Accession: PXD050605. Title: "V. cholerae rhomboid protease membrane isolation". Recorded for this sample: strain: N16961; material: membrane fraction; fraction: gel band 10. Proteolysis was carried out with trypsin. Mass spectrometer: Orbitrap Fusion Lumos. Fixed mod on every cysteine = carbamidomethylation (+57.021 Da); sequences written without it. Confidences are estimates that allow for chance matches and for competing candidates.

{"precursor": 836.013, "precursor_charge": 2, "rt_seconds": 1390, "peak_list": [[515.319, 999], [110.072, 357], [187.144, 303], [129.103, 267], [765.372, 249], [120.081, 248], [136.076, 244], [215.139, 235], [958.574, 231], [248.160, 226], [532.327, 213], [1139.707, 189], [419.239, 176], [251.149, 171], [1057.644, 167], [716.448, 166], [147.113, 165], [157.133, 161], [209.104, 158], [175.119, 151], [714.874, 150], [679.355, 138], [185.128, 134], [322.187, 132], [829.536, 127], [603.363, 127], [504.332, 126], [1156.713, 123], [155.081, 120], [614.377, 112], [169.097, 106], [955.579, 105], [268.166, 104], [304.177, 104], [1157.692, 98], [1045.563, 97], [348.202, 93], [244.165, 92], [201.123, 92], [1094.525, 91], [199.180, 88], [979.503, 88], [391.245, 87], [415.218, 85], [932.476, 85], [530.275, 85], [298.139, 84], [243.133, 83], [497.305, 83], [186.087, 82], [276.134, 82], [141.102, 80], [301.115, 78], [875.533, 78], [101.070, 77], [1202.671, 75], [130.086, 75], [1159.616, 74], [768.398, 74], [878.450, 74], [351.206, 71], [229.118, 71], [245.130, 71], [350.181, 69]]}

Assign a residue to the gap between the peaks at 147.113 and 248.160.
The observed gap, 101.047, agrees with the residue mass of threonine (T), 101.048.

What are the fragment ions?
y5+ 515.32, imm(H) 110.07, int. IT-CO 187.14, y1-H2O+ 129.10, int. IT 215.14, b9+ 958.57, y2+ 248.16, b5+ 532.33, y11+ 1139.71, b4+ 419.24, int. IH 251.15, b10+ 1057.64, b7+ 716.45, y1+ 147.11, int. LA-CO 157.13, int. LA 185.13, int. HLA 322.19, b8+ 829.54, b6+ 603.36, a5+ 504.33, b11+ 1156.71, int. PG 155.08, b2+ 169.10, y9+ 955.58, int. PGI 268.17, int. PIH 348.20, int. EV-CO 201.12, a4+ 391.25, int. LE 243.13, y5-H2O+ 497.31, a2+ 141.10, y1-NH3+ 130.09, int. EV 229.12

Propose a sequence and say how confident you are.
APIHLALLEVVPGITK
Certainty: 99%

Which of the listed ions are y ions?
y1, y2, y5, y9 and y11.

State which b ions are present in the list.
b2, b4, b5, b6, b7, b8, b9, b10 and b11.